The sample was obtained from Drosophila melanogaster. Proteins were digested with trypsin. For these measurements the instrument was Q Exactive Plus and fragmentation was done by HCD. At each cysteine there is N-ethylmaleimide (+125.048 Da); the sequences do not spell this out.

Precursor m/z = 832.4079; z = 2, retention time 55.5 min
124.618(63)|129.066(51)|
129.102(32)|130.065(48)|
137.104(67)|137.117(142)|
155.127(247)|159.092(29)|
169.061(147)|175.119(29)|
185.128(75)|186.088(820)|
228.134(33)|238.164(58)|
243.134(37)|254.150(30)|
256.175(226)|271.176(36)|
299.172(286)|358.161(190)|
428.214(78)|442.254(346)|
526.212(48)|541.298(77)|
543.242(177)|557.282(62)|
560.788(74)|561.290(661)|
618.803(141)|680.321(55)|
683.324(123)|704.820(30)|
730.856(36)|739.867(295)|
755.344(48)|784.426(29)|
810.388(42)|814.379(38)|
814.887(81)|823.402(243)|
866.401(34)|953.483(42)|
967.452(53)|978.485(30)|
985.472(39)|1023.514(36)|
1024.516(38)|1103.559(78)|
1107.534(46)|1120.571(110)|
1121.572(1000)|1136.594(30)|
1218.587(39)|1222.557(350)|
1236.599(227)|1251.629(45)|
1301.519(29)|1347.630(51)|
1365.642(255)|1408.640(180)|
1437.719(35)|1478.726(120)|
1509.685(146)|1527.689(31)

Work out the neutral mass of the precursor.
Neutral mass: 1662.801 Da; formula: (m/z − 1.00728) × 2.

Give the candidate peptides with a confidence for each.
GQIEDPATR(+10)EDWTK(+8) 0.99

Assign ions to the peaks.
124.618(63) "?"|129.066(51) "?"|
129.102(32) "?"|130.065(48) "?"|
137.104(67) "?"|137.117(142) "y1-H2O"|
155.127(247) "y1"|159.092(29) "immonium W"|
169.061(147) "b2-NH3"|175.119(29) "?"|
185.128(75) "?"|186.088(820) "b2"|
228.134(33) "?"|238.164(58) "y2-H2O"|
243.134(37) "IE internal"|254.150(30) "?"|
256.175(226) "y2"|271.176(36) "a3"|
299.172(286) "b3"|358.161(190) "IED internal"|
428.214(78) "b4"|442.254(346) "y3"|
526.212(48) "b5-NH3"|541.298(77) "?"|
543.242(177) "b5"|557.282(62) "y4"|
560.788(74) "?"|561.290(661) "y9^2+"|
618.803(141) "y10^2+"|680.321(55) "PATR(+10)ED internal"|
683.324(123) "y11^2+"|704.820(30) "b12^2+"|
730.856(36) "y12-H2O^2+"|739.867(295) "y12^2+"|
755.344(48) "b13^2+"|784.426(29) "?"|
810.388(42) "?"|814.379(38) "?"|
814.887(81) "?"|823.402(243) "parent-H2O^2+"|
866.401(34) "?"|953.483(42) "y7"|
967.452(53) "?"|978.485(30) "b9"|
985.472(39) "?"|1023.514(36) "?"|
1024.516(38) "y8"|1103.559(78) "y9-H2O"|
1107.534(46) "b10"|1120.571(110) "?"|
1121.572(1000) "y9"|1136.594(30) "?"|
1218.587(39) "y10-H2O"|1222.557(350) "b11"|
1236.599(227) "y10"|1251.629(45) "?"|
1301.519(29) "?"|1347.630(51) "y11-H2O"|
1365.642(255) "y11"|1408.640(180) "b12"|
1437.719(35) "?"|1478.726(120) "y12"|
1509.685(146) "b13"|1527.689(31) "?"

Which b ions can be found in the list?
b2, b3, b4, b5, b9, b10, b11, b12 and b13.

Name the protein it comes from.
EG:22E5.5 protein (EG:22E5.5, Q7K7B5), residues 642 to 655; the same sequence is also encoded elsewhere (other genes: 1).

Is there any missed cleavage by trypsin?
It has none.